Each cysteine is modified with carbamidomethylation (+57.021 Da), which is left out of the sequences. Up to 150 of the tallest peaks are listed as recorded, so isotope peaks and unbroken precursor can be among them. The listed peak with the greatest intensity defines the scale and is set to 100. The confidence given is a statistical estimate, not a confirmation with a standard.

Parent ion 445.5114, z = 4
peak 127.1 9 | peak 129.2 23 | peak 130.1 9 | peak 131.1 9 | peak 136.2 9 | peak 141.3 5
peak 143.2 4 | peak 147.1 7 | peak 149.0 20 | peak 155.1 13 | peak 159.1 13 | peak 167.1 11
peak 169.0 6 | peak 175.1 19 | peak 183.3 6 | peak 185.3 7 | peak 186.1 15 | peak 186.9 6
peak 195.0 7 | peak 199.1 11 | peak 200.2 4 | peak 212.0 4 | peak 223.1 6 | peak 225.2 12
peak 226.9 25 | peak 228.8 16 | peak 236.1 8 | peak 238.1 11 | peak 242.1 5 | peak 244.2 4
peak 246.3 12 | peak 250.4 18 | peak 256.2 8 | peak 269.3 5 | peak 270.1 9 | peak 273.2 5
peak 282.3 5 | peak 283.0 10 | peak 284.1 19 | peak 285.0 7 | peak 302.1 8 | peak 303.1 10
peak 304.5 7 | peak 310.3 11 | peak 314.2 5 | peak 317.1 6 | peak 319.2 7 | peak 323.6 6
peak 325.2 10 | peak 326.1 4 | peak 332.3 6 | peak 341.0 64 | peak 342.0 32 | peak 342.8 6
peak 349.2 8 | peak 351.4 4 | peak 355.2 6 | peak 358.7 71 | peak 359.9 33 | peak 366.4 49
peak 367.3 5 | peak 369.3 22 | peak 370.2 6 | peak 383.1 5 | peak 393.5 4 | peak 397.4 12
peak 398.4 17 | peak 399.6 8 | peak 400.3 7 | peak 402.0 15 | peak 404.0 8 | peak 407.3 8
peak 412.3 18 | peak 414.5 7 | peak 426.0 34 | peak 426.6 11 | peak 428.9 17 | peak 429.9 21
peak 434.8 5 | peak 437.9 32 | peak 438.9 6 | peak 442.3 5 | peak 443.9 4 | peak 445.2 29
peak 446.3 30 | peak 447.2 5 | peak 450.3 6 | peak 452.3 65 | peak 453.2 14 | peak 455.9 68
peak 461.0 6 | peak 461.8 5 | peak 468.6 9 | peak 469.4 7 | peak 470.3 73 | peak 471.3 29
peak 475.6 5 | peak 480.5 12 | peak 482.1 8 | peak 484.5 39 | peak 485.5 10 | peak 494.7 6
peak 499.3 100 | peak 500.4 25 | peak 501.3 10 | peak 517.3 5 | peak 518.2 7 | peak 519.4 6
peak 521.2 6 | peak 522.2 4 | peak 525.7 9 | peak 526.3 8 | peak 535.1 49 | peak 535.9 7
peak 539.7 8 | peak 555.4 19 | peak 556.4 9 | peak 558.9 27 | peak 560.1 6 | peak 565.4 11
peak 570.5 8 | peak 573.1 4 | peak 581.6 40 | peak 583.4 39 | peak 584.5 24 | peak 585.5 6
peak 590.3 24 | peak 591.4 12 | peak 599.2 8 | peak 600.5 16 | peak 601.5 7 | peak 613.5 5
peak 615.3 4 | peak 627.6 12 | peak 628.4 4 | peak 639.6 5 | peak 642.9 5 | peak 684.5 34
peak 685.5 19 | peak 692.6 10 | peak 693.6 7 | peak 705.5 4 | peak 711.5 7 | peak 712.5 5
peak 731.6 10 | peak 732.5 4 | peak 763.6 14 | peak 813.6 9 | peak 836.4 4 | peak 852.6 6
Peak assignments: 175.1 y1 +R, 303.1 y2 +Q, 499.3 y4 +PV, 684.5 y6 +GK, 813.6 y7 +E, 455.9 y8++ +P, 484.5 y9++ +G, 535.1 y10++ +T, 270.1 b2 +RL, 369.3 b3 +V, 470.3 b4 +T, 583.4 b5 +L, 711.5 b6 +Q, 452.3 b4-H2O, 565.4 b5-H2O, 129.2 a1, 370.2 b3 iso1, 453.2 b4-H2O iso1, 471.3 b4 iso1, 500.4 y4 iso1, 685.5 y6 iso1
Top candidate: RLVTLQTGPEGKPVQR (confident, 99%)
Elemental formula: C77H135N25O23 | Monoisotopic mass: 1778.0163 Da | Intensity explained: 32% | Species: Methylorubrum extorquens | Measured neutral mass: 1778.016 Da

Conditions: The origin of the sample is Methylorubrum extorquens PA1. Recorded for this sample: strain: PA1; material: bacterial cells. Enzyme: trypsin. Fragmentation: HCD; instrument: Orbitrap Fusion. Fragment m/z values are accurate only to about 0.5.